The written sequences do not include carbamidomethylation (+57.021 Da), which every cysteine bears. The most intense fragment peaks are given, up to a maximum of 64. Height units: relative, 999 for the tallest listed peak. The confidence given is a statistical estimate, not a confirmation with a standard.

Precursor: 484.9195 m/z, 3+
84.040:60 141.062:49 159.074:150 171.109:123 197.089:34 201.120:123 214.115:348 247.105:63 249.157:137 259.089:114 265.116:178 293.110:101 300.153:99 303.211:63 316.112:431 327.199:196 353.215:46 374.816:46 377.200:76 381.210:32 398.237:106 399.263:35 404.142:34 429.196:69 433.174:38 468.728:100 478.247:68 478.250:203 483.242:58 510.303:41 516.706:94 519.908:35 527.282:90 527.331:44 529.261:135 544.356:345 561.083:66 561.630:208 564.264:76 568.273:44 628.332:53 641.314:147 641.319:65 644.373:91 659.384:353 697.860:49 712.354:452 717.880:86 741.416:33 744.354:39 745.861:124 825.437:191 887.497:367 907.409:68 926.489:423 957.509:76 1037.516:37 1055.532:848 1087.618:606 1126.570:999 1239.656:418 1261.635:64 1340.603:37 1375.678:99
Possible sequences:
* VNLAETLAYTTEK, probability 90%
Elemental formula: C64H105N15O23; Intensity explained: 47%; Bonds covered: 9 of 12; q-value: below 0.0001; Source protein: Chaperone protein DnaK (dnaK, A0A1N5UXW8); Residues: 512-524; Protein's organism: Cuniculiplasma divulgatum; Neutral mass: 1451.737 Da; Order not fixed by the main ion series: V1-N2, T11-K13
Peak annotations:
1126.570  y10
1055.532  y9
712.354  y6
926.489  y8
1239.656  y11
214.115  b2
478.250  y4
327.199  b3
825.437  y7
641.314  y5
398.237  b4
527.282  b5
957.509  b9-18
377.200  y3
628.332  b6
1037.516  y9-18
197.089  b2-17
741.416  b7
381.210  b4-17

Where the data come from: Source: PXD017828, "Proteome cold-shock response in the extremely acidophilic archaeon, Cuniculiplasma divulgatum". The material is from Cuniculiplasma divulgatum. The sample: strain: S5 (JCM 30642T); material: cells; medium: modified DSMZ medium 88. Proteins were digested with trypsin.